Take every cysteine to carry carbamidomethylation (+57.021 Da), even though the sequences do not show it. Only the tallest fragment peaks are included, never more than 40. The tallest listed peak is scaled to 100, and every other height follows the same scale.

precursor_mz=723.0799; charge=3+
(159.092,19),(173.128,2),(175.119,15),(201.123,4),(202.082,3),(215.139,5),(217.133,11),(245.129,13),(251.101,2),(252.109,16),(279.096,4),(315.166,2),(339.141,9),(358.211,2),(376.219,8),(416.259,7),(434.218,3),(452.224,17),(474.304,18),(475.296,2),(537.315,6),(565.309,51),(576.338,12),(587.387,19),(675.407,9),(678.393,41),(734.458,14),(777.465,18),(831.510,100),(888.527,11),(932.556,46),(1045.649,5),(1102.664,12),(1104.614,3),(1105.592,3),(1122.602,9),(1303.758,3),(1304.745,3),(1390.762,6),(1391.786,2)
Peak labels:
y7: 831.510
b5: 565.309
y8: 932.556
b6: 678.393
y5: 587.387
b7: 777.465
y4: 474.304
b4: 452.224
b2: 252.109
y1: 175.119
y6: 734.458
PF internal: 245.129
y10: 1102.664
PF-CO internal: 217.133
b12: 1122.602
b3: 339.141
y7 2+: 416.259
a5: 537.315
y14: 1390.762
y9: 1045.649
IT internal: 215.139
SL internal: 201.123
NS internal: 202.082
b4-H2O: 434.218
SL-CO internal: 173.128
NSL internal: 315.166
PFI internal: 358.211
Suggested sequence: HNSLILVSGGSGITPFISVIR - very high, 99%
Molecular formula: C98H163N27O28; Calculated mass: 2166.2161 Da; Mass error: +0.8 ppm; Explained intensity: 85%; Bonds covered: 14 of 20; Order taken from the database: H1-N2, S8-S11, S18-I20

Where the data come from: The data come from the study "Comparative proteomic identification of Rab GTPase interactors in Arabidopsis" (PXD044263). Sample source (organism): Arabidopsis thaliana. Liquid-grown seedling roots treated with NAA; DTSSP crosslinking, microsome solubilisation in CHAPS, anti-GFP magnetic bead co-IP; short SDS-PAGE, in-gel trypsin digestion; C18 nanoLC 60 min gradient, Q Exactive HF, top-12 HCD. Conditions of this sample: strain: Col-0; material: roots; treatment: naphthyl acetic acid; dose: 5 µM; time: 3 days after treatment (17 days growth); medium: 0.3x Murashige and Skoog, 1% sucrose, liquid; extract: anti-GFP co-immunoprecipitation of crosslinked microsomes. For digestion, trypsin was used.